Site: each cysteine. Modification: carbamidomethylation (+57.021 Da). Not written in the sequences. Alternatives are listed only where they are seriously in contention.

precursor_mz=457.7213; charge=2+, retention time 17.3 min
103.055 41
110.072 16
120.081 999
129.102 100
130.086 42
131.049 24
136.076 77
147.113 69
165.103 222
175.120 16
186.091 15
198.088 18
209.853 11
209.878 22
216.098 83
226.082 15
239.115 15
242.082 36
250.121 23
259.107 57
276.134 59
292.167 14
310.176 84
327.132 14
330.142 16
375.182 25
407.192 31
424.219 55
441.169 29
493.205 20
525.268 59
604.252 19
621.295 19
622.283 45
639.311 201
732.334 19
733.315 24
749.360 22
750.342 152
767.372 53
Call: FQNTNYK (firm, 99%)
PTMs: none
Mass error: -1.5 ppm
Bond coverage: 6 of 6
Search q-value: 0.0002
Source protein: 1,4-alpha-glucan branching enzyme (glgB, Q182L3)
Marked peaks:
immonium F: 120.081
y1-H2O: 129.102
y1-NH3: 130.086
immonium Y: 136.076
y1: 147.113
int. NT-H2O: 198.088
int. NT: 216.098
b2-NH3: 259.107
b2: 276.134
y2-H2O: 292.167
y2: 310.176
int. NTN: 330.142
y6-H2O²⁺: 375.182
y3-NH3: 407.192
y3: 424.219
int. NTNY: 493.205
y4: 525.268
y5-H2O: 621.295
y5-NH3: 622.283
y5: 639.311
y6-H2O: 749.360
y6-NH3: 750.342
y6: 767.372

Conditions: Sample organism: Clostridioides difficile 630. The sample: strain: 630; material: spores; extract: total spore proteins, urea 8 M. Digestion: trypsin. Which instrument and fragmentation? Q Exactive HF and HCD.